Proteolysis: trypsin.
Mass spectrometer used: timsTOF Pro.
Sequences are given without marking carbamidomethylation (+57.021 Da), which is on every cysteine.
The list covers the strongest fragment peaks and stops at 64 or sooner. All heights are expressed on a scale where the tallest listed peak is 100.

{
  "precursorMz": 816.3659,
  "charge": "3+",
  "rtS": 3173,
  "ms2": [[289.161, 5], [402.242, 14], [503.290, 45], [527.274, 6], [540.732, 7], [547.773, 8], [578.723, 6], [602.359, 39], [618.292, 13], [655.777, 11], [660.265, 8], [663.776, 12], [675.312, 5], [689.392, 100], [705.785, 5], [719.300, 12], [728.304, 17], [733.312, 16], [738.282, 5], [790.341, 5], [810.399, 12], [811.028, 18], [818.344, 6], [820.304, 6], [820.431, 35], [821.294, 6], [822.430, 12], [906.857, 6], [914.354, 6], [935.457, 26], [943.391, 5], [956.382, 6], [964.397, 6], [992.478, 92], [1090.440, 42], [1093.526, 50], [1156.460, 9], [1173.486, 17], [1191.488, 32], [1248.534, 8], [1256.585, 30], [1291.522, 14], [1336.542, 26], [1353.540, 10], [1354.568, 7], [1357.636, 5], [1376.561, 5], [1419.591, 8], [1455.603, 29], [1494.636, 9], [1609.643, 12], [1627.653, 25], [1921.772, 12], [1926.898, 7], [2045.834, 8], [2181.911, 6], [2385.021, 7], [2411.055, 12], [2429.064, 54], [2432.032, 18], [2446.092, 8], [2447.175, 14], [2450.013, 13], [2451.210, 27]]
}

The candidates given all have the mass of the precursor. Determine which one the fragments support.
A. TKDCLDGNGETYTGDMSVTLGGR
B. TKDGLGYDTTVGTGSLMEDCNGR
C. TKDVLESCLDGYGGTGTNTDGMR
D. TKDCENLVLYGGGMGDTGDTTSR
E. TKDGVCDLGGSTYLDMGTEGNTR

A - TKDCLDGNGETYTGDMSVTLGGR.

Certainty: 0.99
Annotated peaks:
* 289.161 = y3
* 402.242 = y4
* 503.290 = y5
* 602.359 = y6
* 618.292 = b5
* 689.392 = y7
* 719.300 = b13-H2O^2+
* 728.304 = b13^2+
* 733.312 = b6
* 790.341 = b7
* 820.431 = y8
* 914.354 = b17-H2O^2+
* 935.457 = y9
* 943.391 = b9-H2O
* 992.478 = y10
* 1090.440 = b10
* 1093.526 = y11
* 1173.486 = b11-H2O
* 1191.488 = b11
* 1256.585 = y12
* 1336.542 = b12-H2O
* 1357.636 = y13
* 1455.603 = b13
* 1609.643 = b15-H2O
* 1627.653 = b15
* 2045.834 = b19